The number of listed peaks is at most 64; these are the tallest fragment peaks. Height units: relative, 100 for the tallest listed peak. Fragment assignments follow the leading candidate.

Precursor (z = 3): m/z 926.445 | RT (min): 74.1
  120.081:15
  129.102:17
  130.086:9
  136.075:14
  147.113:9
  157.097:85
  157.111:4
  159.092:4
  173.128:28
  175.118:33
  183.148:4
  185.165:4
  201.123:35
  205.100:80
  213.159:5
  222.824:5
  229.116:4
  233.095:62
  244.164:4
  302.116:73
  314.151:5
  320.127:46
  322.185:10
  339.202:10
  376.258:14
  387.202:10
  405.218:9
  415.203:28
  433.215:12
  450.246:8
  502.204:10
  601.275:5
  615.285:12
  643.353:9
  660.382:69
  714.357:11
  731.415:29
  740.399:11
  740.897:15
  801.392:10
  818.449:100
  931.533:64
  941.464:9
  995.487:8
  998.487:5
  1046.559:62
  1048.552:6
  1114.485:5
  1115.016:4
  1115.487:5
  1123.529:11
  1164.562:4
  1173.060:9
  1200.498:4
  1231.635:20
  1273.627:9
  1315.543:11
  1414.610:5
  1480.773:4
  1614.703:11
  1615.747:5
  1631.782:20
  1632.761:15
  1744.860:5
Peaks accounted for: 818.449 (y7), 205.100 (a2), 302.116 (b3-H2O), 660.382 (y5), 931.533 (y8), 233.095 (b2), 1046.559 (y9), 320.127 (b3), 201.123 (int(SI)), 175.118 (y1), 731.415 (y6), 173.128 (int(SI-CO)), 415.203 (b4-H2O), 1631.782 (y15), 1231.635 (y11), 120.081 (F immonium), 136.075 (Y immonium), 433.215 (b4), 1123.529 (y20^2), 339.202 (int(PLQ)), 322.185 (y2), 502.204 (int(SYNH)), 405.218 (a4), 941.464 (y17^2), 643.353 (y5-NH3), 1173.060 (y21^2), 450.246 (y3), 1744.860 (y16), 998.487 (y18^2), 213.159 (int(IV)), 185.165 (int(IV-CO)), 1115.016 (y20-NH3^2), 229.116 (int(N(+0.98)L))
Candidate: TMSIVSYNHLGNNDGQN(+0.98)LSAPLQFR
Estimated confidence: 0.99
Modified residues: deamidation on N17
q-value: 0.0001
From protein: Inositol-3-phosphate synthase 1 (Isyna1, Q9JHU9)
Position in protein: 326-350
Precursor neutral mass: 2776.313 Da
Residues the ladder does not order: T1-M2, S6-Y7, G11-D14, G15-Q16, P21-L22

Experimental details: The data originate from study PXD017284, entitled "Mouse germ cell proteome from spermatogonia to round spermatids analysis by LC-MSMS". Sample origin: Mus musculus. Recorded for this sample: material: male germ cells; fraction: fraction 4. Proteolysis was carried out with trypsin. Spectra from Q Exactive HF, fragmentation method HCD.